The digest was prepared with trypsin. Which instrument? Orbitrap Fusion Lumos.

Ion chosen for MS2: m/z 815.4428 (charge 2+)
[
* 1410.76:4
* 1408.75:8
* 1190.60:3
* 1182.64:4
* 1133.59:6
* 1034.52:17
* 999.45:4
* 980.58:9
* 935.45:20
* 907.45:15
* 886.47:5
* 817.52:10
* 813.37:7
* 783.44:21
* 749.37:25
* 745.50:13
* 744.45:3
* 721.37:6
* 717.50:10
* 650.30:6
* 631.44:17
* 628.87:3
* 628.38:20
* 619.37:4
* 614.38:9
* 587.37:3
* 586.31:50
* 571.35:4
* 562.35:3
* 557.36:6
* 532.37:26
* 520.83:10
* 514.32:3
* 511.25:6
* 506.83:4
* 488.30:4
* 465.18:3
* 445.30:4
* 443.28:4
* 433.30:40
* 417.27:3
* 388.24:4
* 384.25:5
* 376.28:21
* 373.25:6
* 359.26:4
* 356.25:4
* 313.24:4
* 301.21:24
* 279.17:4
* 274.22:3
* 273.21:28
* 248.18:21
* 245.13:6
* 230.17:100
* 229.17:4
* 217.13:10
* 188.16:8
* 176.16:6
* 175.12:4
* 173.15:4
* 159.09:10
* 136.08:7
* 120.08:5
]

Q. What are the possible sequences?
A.
1. (tmt)-AM(ox)SDYWVVGK(tmt) [very high, 99%]

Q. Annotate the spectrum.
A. Imm-Y at 136.08, Imm-W at 159.09, tag ion at 230.17, a1 at 273.21, b1 at 301.21, y1 at 376.28, b2-CH4SO at 384.25, y2 at 433.30, internal DYW at 465.18, y3 at 532.37, b4-CH4SO at 586.31, y4 at 631.44, b4 at 650.30, b5-CH4SO at 749.37, precursor-CH4SO²⁺ at 783.44, b5 at 813.37, y5 at 817.52, b6-CH4SO at 935.45, y6 at 980.58, b6 at 999.45, b7-CH4SO at 1034.52, b8-CH4SO at 1133.59, y8 at 1182.64, b9-CH4SO at 1190.60